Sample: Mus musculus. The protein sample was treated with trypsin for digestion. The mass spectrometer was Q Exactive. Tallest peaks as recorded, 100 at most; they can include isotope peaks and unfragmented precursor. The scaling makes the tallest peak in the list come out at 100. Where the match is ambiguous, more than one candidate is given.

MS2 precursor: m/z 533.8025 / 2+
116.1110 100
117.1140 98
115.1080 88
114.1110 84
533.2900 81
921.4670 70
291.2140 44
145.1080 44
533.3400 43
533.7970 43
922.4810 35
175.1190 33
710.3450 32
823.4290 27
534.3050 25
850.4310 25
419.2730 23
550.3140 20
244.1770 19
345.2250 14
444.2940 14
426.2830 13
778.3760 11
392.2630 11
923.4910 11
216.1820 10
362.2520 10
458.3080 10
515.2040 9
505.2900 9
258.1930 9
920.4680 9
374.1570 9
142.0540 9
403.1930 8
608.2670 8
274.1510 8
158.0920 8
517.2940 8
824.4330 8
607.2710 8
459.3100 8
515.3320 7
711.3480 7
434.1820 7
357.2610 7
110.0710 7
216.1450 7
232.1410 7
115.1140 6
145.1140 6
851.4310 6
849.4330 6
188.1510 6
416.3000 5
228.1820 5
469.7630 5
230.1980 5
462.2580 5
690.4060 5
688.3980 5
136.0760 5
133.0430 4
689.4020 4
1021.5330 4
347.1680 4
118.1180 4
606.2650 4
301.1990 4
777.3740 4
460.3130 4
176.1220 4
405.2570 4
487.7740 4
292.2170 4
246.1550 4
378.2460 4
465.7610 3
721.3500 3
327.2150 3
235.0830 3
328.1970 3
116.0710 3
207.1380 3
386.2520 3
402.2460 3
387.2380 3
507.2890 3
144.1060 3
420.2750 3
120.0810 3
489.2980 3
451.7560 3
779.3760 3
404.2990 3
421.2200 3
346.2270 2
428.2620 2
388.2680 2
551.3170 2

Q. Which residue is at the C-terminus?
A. Lysine (K)

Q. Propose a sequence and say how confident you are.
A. [+144.1021]-VIC[+57.0215]MGAK[+144.1021] (99%)

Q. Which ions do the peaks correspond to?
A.
  291.2140 y1
  362.2520 y2
  419.2730 y3
  550.3140 y4
  710.3450 y5
  823.4290 y6
  244.1770 b1
  357.2610 b2
  517.2940 b3
  345.2250 y2-NH3
  402.2460 y3-NH3
  216.1820 a1
  489.2980 a3
  133.0430 immonium C(cam)
  145.1080 cleaved tag
  114.1110 reporter
  115.1080 reporter
  115.1140 reporter
  116.1110 reporter
  117.1140 reporter
  118.1180 reporter iso1
  292.2170 y1 iso1
  346.2270 y2-NH3 iso1
  420.2750 y3 iso1
  551.3170 y4 iso1
  711.3480 y5 iso1
  824.4330 y6 iso1

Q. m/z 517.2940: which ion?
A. The peak at m/z 517.2940 comes from b3, that is, the first 3 residues (VIC), charge 1+.

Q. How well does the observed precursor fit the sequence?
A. Error in ppm: -1.3 (calculated m/z 533.8032).